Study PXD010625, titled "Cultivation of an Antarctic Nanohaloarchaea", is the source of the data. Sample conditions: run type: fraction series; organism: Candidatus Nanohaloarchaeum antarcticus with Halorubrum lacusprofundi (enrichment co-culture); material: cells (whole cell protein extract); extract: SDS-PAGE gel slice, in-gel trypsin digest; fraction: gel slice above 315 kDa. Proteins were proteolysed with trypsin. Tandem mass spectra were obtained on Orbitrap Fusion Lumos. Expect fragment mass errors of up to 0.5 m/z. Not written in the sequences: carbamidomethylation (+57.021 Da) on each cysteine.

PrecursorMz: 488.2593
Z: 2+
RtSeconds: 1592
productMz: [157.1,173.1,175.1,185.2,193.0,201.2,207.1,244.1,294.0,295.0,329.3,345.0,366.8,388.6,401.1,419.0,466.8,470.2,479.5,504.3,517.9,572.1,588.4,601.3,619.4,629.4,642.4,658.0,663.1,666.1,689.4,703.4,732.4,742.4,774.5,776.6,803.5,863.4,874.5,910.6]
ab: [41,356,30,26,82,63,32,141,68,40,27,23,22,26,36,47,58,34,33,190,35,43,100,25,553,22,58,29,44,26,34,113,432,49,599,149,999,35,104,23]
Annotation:
m/z 803.5: y7
m/z 619.4: y5
m/z 732.4: y6
m/z 173.1: b2
m/z 504.3: y4
m/z 244.1: b3
m/z 874.5: y8
m/z 157.1: y1-H2O
m/z 479.5: precursor-H2O^2
m/z 175.1: y1
m/z 329.3: a4
m/z 601.3: y5-H2O
m/z 366.8: y6^2
Proposed peptide: TAAIDSLER
Reliability: 0.99
Elemental formula: C40H70N12O16 | Precursor error: +0.8 ppm | Share of listed intensity explained: 61% | Backbone bonds with an ion: 6 of 8 | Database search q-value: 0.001 | Observed mass: 974.504 Da | Order taken from the database: S6-E8